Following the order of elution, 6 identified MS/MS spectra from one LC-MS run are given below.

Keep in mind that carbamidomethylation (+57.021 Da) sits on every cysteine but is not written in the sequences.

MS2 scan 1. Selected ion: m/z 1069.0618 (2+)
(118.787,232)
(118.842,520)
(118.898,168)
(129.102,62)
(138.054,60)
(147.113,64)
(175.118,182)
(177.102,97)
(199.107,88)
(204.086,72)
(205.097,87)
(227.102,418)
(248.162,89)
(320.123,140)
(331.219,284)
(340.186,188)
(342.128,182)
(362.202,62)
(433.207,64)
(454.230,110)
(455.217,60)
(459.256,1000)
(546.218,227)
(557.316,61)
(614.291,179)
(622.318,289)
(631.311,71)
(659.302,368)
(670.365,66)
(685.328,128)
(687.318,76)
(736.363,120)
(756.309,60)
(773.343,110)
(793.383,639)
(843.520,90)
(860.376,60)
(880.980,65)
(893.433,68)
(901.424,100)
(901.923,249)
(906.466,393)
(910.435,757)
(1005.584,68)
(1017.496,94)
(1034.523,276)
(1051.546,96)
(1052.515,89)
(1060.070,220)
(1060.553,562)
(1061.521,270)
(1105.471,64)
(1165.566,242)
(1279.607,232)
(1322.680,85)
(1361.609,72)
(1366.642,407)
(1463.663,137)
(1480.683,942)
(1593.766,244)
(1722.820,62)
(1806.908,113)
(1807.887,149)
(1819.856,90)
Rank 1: (pyro)-QQLNFALPEGASIKPNDRR - 90%
PTMs: cyclisation to pyroglutamate on the N-terminus
Calculated monoisotopic mass: 2136.1076 Da
Fragment assignments:
(118.787,232) = ?
(118.842,520) = ?
(118.898,168) = ?
(129.102,62) = ?
(138.054,60) = ?
(147.113,64) = ?
(175.118,182) = y1
(177.102,97) = ?
(199.107,88) = ?
(204.086,72) = ?
(205.097,87) = ?
(227.102,418) = ?
(248.162,89) = ?
(320.123,140) = ?
(331.219,284) = y2
(340.186,188) = ?
(342.128,182) = ?
(362.202,62) = ?
(433.207,64) = ?
(454.230,110) = ?
(455.217,60) = ?
(459.256,1000) = ?
(546.218,227) = ?
(557.316,61) = ?
(614.291,179) = b5
(622.318,289) = ?
(631.311,71) = ?
(659.302,368) = ?
(670.365,66) = ?
(685.328,128) = b6
(687.318,76) = ?
(736.363,120) = ?
(756.309,60) = ?
(773.343,110) = ?
(793.383,639) = ?
(843.520,90) = ?
(860.376,60) = ?
(880.980,65) = ?
(893.433,68) = ?
(901.424,100) = ?
(901.923,249) = ?
(906.466,393) = ?
(910.435,757) = ?
(1005.584,68) = ?
(1017.496,94) = ?
(1034.523,276) = ?
(1051.546,96) = ?
(1052.515,89) = ?
(1060.070,220) = ?
(1060.553,562) = prec-NH3^2
(1061.521,270) = ?
(1105.471,64) = ?
(1165.566,242) = ?
(1279.607,232) = ?
(1322.680,85) = y12-NH3
(1361.609,72) = ?
(1366.642,407) = ?
(1463.663,137) = ?
(1480.683,942) = ?
(1593.766,244) = ?
(1722.820,62) = ?
(1806.908,113) = b17
(1807.887,149) = ?
(1819.856,90) = ?
Probable second peptide in the scan: GFDPEINSNMQLGNYPNTK [z=2] - 147.113 y1, 205.097 b2, 248.162 y2, 320.123 b3, 362.202 y3, 459.256 y4, 546.218 b5, 622.318 y5, 659.302 b6, 736.363 y6, 773.343 b7, 793.383 y7, 860.376 b8, 906.466 y8, 1034.523 y9, 1165.566 y10, 1279.607 y11, 1366.642 y12, 1480.683 y13, 1593.766 y14, 1819.856 y16

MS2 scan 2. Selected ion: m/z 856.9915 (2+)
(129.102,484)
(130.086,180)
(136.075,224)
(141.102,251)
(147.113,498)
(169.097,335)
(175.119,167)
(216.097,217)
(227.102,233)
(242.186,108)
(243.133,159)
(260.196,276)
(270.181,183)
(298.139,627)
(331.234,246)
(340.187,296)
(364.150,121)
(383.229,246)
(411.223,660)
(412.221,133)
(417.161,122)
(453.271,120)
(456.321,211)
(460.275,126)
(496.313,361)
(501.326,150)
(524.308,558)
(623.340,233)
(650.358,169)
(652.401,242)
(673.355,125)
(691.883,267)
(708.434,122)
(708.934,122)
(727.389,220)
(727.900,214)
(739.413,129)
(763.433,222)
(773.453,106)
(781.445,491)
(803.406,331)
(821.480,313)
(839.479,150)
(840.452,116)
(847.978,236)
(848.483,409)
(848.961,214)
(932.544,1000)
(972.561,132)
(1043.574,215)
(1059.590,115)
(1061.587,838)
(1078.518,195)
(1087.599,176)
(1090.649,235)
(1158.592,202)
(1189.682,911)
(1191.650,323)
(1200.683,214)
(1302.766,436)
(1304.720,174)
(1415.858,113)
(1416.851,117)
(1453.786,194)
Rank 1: APELLKEPLVYEAIK - 99%
PTMs: none
Calculated monoisotopic mass: 1711.9760 Da
Fragment assignments:
(129.102,484) = y1-H2O
(130.086,180) = y1-NH3
(136.075,224) = Y immonium
(141.102,251) = a2
(147.113,498) = y1
(169.097,335) = b2
(175.119,167) = ?
(216.097,217) = ?
(227.102,233) = int(PE)
(242.186,108) = y2-H2O
(243.133,159) = int(EL)
(260.196,276) = y2
(270.181,183) = ?
(298.139,627) = b3
(331.234,246) = y3
(340.187,296) = int(PEL)
(364.150,121) = int(YEA)
(383.229,246) = a4
(411.223,660) = b4
(412.221,133) = ?
(417.161,122) = ?
(453.271,120) = int(PELL)
(456.321,211) = ?
(460.275,126) = y4
(496.313,361) = a5
(501.326,150) = ?
(524.308,558) = b5
(623.340,233) = y5
(650.358,169) = ?
(652.401,242) = b6
(673.355,125) = int(PLVYEA)
(691.883,267) = b12^2
(708.434,122) = y12^2
(708.934,122) = y12^2+i
(727.389,220) = ?
(727.900,214) = ?
(739.413,129) = ?
(763.433,222) = b7-H2O
(773.453,106) = ?
(781.445,491) = b7
(803.406,331) = ?
(821.480,313) = y14^2
(839.479,150) = ?
(840.452,116) = ?
(847.978,236) = ?
(848.483,409) = prec-NH3^2
(848.961,214) = ?
(932.544,1000) = y8
(972.561,132) = ?
(1043.574,215) = y9-H2O
(1059.590,115) = ?
(1061.587,838) = y9
(1078.518,195) = ?
(1087.599,176) = ?
(1090.649,235) = b10
(1158.592,202) = ?
(1189.682,911) = y10
(1191.650,323) = ?
(1200.683,214) = ?
(1302.766,436) = y11
(1304.720,174) = ?
(1415.858,113) = y12
(1416.851,117) = y12+i
(1453.786,194) = b13

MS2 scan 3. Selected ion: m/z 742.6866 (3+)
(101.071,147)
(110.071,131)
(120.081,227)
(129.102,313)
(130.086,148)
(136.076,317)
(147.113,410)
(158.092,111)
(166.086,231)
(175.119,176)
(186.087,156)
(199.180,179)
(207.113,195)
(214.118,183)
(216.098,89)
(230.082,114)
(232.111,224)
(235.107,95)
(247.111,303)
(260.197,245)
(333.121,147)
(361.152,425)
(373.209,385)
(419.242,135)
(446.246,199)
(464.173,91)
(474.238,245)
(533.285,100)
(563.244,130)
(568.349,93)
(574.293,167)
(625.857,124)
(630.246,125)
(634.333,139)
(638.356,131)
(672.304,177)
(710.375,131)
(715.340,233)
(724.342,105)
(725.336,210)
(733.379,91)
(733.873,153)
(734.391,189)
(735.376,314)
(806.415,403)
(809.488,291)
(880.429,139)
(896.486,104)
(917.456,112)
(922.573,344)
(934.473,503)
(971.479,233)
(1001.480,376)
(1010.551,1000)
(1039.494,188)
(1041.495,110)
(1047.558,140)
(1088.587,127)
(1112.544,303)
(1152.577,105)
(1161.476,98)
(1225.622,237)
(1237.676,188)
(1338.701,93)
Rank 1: GGVFTSNDDNATIQATTNPFR - 90%
PTMs: none
Calculated monoisotopic mass: 2225.0349 Da
Fragment assignments:
(101.071,147) = Q immonium
(110.071,131) = ?
(120.081,227) = F immonium
(129.102,313) = ?
(130.086,148) = ?
(136.076,317) = ?
(147.113,410) = ?
(158.092,111) = y1-NH3
(166.086,231) = ?
(175.119,176) = y1
(186.087,156) = ?
(199.180,179) = ?
(207.113,195) = ?
(214.118,183) = b3
(216.098,89) = ?
(230.082,114) = ?
(232.111,224) = ?
(235.107,95) = ?
(247.111,303) = ?
(260.197,245) = ?
(333.121,147) = ?
(361.152,425) = ?
(373.209,385) = ?
(419.242,135) = y3
(446.246,199) = ?
(464.173,91) = ?
(474.238,245) = ?
(533.285,100) = y4
(563.244,130) = ?
(568.349,93) = ?
(574.293,167) = ?
(625.857,124) = ?
(630.246,125) = ?
(634.333,139) = y5
(638.356,131) = ?
(672.304,177) = ?
(710.375,131) = ?
(715.340,233) = ?
(724.342,105) = ?
(725.336,210) = ?
(733.379,91) = ?
(733.873,153) = ?
(734.391,189) = ?
(735.376,314) = y6
(806.415,403) = y7
(809.488,291) = ?
(880.429,139) = ?
(896.486,104) = ?
(917.456,112) = y8-NH3
(922.573,344) = ?
(934.473,503) = y8
(971.479,233) = ?
(1001.480,376) = ?
(1010.551,1000) = ?
(1039.494,188) = ?
(1041.495,110) = ?
(1047.558,140) = y9
(1088.587,127) = ?
(1112.544,303) = ?
(1152.577,105) = ?
(1161.476,98) = b12-H2O
(1225.622,237) = ?
(1237.676,188) = ?
(1338.701,93) = ?
Probable second peptide in the scan: AYDNVIHDIAILK [z=2] - 147.113 y1, 235.107 b2, 260.197 y2, 563.244 b5, 809.488 y7, 922.573 y8, 1041.495 b9, 1112.544 b10, 1225.622 b11, 1338.701 b12

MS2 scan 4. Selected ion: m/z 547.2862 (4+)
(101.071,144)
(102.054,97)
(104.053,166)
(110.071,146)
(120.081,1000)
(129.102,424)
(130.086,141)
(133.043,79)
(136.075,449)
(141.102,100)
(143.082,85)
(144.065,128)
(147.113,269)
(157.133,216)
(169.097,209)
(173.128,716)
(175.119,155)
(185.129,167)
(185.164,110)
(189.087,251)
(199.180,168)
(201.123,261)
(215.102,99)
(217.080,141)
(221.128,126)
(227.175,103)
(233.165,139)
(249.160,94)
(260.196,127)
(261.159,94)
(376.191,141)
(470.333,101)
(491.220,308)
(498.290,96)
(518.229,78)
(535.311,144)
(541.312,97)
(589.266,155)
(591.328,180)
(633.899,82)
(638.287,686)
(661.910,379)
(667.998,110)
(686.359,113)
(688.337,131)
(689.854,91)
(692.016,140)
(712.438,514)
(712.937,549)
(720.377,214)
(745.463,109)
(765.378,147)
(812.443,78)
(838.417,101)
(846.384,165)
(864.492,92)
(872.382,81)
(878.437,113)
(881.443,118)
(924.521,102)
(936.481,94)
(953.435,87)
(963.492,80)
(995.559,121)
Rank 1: IAMDLLHQGMIDEKTALMR - 90%
PTMs: none
Calculated monoisotopic mass: 2185.1058 Da
Fragment assignments:
(101.071,144) = Q immonium
(102.054,97) = E immonium
(104.053,166) = M immonium
(110.071,146) = H immonium
(120.081,1000) = ?
(129.102,424) = ?
(130.086,141) = ?
(133.043,79) = ?
(136.075,449) = ?
(141.102,100) = ?
(143.082,85) = ?
(144.065,128) = ?
(147.113,269) = ?
(157.133,216) = a2
(169.097,209) = ?
(173.128,716) = ?
(175.119,155) = y1
(185.129,167) = b2
(185.164,110) = ?
(189.087,251) = ?
(199.180,168) = ?
(201.123,261) = ?
(215.102,99) = ?
(217.080,141) = ?
(221.128,126) = ?
(227.175,103) = ?
(233.165,139) = ?
(249.160,94) = ?
(260.196,127) = ?
(261.159,94) = ?
(376.191,141) = ?
(470.333,101) = ?
(491.220,308) = ?
(498.290,96) = ?
(518.229,78) = ?
(535.311,144) = ?
(541.312,97) = ?
(589.266,155) = ?
(591.328,180) = y5
(633.899,82) = ?
(638.287,686) = ?
(661.910,379) = ?
(667.998,110) = y17^3
(686.359,113) = ?
(688.337,131) = y12-NH3^2
(689.854,91) = ?
(692.016,140) = ?
(712.438,514) = ?
(712.937,549) = ?
(720.377,214) = ?
(745.463,109) = ?
(765.378,147) = y13^2
(812.443,78) = ?
(838.417,101) = ?
(846.384,165) = ?
(864.492,92) = ?
(872.382,81) = ?
(878.437,113) = ?
(881.443,118) = ?
(924.521,102) = ?
(936.481,94) = ?
(953.435,87) = ?
(963.492,80) = y8
(995.559,121) = ?

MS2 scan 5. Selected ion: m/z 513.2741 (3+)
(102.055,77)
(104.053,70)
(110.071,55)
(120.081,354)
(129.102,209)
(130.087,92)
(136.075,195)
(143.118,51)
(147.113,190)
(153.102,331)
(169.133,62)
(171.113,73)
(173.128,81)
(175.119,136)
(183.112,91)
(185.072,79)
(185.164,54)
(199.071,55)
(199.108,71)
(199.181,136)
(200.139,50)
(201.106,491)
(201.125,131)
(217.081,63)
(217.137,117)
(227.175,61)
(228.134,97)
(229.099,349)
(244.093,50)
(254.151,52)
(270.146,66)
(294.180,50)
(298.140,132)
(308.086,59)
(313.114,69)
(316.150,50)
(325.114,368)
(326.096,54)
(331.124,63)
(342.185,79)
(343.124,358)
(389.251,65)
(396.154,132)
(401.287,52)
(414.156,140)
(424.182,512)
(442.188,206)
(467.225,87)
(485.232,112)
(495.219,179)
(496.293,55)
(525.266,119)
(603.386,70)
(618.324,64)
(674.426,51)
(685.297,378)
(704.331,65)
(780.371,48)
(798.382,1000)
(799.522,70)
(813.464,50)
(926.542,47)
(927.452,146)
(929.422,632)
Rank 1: LMDQGTAFATLLTR - 90%
PTMs: none
Calculated monoisotopic mass: 1536.7970 Da
Fragment assignments:
(102.055,77) = ?
(104.053,70) = M immonium
(110.071,55) = ?
(120.081,354) = F immonium
(129.102,209) = ?
(130.087,92) = ?
(136.075,195) = ?
(143.118,51) = ?
(147.113,190) = ?
(153.102,331) = ?
(169.133,62) = ?
(171.113,73) = ?
(173.128,81) = ?
(175.119,136) = y1
(183.112,91) = ?
(185.072,79) = ?
(185.164,54) = ?
(199.071,55) = ?
(199.108,71) = ?
(199.181,136) = ?
(200.139,50) = ?
(201.106,491) = ?
(201.125,131) = ?
(217.081,63) = ?
(217.137,117) = a2
(227.175,61) = ?
(228.134,97) = ?
(229.099,349) = ?
(244.093,50) = ?
(254.151,52) = ?
(270.146,66) = ?
(294.180,50) = ?
(298.140,132) = ?
(308.086,59) = ?
(313.114,69) = ?
(316.150,50) = ?
(325.114,368) = ?
(326.096,54) = ?
(331.124,63) = ?
(342.185,79) = ?
(343.124,358) = ?
(389.251,65) = y3
(396.154,132) = ?
(401.287,52) = ?
(414.156,140) = ?
(424.182,512) = ?
(442.188,206) = ?
(467.225,87) = ?
(485.232,112) = ?
(495.219,179) = ?
(496.293,55) = ?
(525.266,119) = ?
(603.386,70) = y5
(618.324,64) = ?
(674.426,51) = y6
(685.297,378) = ?
(704.331,65) = ?
(780.371,48) = ?
(798.382,1000) = ?
(799.522,70) = ?
(813.464,50) = ?
(926.542,47) = ?
(927.452,146) = ?
(929.422,632) = ?

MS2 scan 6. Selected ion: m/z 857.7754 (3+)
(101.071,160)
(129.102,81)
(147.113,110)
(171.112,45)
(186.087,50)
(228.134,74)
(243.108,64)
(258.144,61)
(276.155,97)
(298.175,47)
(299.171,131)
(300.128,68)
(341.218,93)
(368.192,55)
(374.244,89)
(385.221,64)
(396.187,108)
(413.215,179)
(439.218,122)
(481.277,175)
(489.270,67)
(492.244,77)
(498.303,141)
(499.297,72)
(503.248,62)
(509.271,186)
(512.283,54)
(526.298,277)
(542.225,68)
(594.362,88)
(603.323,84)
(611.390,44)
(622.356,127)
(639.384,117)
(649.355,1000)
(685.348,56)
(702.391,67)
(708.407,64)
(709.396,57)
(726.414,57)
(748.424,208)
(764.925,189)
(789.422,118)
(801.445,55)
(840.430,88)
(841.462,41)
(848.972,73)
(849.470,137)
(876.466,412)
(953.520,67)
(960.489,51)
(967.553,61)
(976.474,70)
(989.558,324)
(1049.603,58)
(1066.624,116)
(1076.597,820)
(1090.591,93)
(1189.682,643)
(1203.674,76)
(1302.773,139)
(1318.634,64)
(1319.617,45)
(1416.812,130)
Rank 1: IASNLGELANQGAELTLSSVNVNTR - 90%
PTMs: none
Calculated monoisotopic mass: 2570.3300 Da
Fragment assignments:
(101.071,160) = Q immonium
(129.102,81) = ?
(147.113,110) = ?
(171.112,45) = ?
(186.087,50) = ?
(228.134,74) = ?
(243.108,64) = ?
(258.144,61) = ?
(276.155,97) = ?
(298.175,47) = ?
(299.171,131) = ?
(300.128,68) = ?
(341.218,93) = ?
(368.192,55) = b4-H2O
(374.244,89) = ?
(385.221,64) = ?
(396.187,108) = ?
(413.215,179) = ?
(439.218,122) = ?
(481.277,175) = b5-H2O
(489.270,67) = y4
(492.244,77) = ?
(498.303,141) = ?
(499.297,72) = b5
(503.248,62) = ?
(509.271,186) = ?
(512.283,54) = ?
(526.298,277) = ?
(542.225,68) = ?
(594.362,88) = ?
(603.323,84) = y5
(611.390,44) = ?
(622.356,127) = ?
(639.384,117) = ?
(649.355,1000) = ?
(685.348,56) = b7
(702.391,67) = y6
(708.407,64) = ?
(709.396,57) = ?
(726.414,57) = ?
(748.424,208) = ?
(764.925,189) = ?
(789.422,118) = y7
(801.445,55) = ?
(840.430,88) = ?
(841.462,41) = ?
(848.972,73) = ?
(849.470,137) = ?
(876.466,412) = y8
(953.520,67) = ?
(960.489,51) = ?
(967.553,61) = ?
(976.474,70) = ?
(989.558,324) = ?
(1049.603,58) = ?
(1066.624,116) = ?
(1076.597,820) = ?
(1090.591,93) = y10
(1189.682,643) = ?
(1203.674,76) = y11
(1302.773,139) = ?
(1318.634,64) = ?
(1319.617,45) = ?
(1416.812,130) = ?
Probable second peptide in the scan: LGQNLLSLQVPLYEK [z=2] - 147.113 y1, 171.112 b2, 276.155 y2, 299.171 b3, 413.215 b4, 439.218 y3, 526.298 b5, 639.384 b6, 649.355 y5, 726.414 b7, 748.424 y6, 1066.624 b10, 1076.597 y9, 1189.682 y10, 1302.773 y11, 1416.812 y12

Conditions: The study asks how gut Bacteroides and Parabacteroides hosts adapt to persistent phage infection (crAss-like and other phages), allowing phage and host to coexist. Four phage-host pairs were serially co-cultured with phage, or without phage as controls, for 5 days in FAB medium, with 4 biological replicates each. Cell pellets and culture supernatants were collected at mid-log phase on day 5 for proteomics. The sample was digested using trypsin. Fragmentation was carried out by HCD, with Orbitrap Exploris 480 as the instrument.